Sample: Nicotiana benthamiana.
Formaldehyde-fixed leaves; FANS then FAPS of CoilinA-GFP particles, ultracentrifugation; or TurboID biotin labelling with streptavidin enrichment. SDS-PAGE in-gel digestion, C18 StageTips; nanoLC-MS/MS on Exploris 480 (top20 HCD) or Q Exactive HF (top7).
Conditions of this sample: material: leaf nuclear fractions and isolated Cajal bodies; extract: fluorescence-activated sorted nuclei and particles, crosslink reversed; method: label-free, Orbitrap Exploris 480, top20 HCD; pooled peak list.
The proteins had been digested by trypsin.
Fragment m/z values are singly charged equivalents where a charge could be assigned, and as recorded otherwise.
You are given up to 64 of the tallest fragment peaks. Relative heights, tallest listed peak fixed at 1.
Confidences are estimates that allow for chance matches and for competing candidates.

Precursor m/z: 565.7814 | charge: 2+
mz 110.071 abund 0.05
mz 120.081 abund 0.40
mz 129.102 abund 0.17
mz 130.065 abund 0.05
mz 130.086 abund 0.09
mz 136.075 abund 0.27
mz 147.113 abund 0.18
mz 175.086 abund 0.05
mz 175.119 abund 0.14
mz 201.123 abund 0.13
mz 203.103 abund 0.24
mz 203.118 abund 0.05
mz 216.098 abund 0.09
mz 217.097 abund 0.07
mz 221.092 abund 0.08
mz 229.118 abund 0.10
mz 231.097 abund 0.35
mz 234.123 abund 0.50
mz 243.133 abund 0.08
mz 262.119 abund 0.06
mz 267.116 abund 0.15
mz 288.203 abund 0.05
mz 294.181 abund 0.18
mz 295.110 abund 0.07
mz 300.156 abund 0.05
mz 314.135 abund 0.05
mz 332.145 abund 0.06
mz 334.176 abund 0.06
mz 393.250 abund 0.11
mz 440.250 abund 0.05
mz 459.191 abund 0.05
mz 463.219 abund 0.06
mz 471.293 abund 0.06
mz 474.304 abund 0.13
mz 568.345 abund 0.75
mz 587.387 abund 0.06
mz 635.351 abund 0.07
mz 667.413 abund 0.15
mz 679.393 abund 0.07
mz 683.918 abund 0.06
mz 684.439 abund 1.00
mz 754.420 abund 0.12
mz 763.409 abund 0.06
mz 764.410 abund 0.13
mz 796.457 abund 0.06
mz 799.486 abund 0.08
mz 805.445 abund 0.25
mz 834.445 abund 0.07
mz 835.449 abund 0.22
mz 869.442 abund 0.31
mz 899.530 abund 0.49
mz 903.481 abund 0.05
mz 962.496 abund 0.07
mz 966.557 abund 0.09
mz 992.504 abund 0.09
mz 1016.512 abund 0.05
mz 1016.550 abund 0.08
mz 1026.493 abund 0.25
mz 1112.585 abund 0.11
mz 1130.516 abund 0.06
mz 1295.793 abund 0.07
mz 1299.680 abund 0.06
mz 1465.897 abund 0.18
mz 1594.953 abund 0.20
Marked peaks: a(2) (234.123), imm F (120.081), y(7) (869.442), y(7)-CH4SO (805.445), y(2) (294.181), y(1) (147.113), y(1)-H2O (129.102), y(6) (754.420), y(3) (393.250), y(1)-NH3 (130.086), b(2) (262.119), y(8) (1016.512)
Candidate: NFDM[Oxidation]TIVFK
Confidence: firm
Formula: C52H79N11O15S | Theoretical neutral mass: 1129.5478 Da